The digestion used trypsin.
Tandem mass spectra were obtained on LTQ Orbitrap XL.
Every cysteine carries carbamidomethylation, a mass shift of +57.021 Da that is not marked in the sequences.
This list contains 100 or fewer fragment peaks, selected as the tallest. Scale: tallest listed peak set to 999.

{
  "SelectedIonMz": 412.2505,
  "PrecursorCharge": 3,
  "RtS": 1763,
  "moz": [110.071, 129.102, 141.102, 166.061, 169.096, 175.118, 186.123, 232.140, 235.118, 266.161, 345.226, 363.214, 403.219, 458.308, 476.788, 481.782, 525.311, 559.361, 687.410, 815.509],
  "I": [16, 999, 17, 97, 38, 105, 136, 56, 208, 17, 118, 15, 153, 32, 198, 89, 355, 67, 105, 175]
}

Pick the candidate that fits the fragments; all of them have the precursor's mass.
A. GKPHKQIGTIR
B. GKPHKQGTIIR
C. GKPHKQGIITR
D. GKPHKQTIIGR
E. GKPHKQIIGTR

D.

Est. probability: 99%
Matched peaks: 525.311 is y9²⁺, 235.118 is int(PH), 476.788 is y8²⁺, 815.509 is y7, 186.123 is b2, 345.226 is y3, 175.118 is y1, 687.410 is y6, 559.361 is y5, 232.140 is y2, 169.096 is b2-NH3, 458.308 is y4, 266.161 is int(HK), 110.071 is H immonium, 363.214 is int(KPH)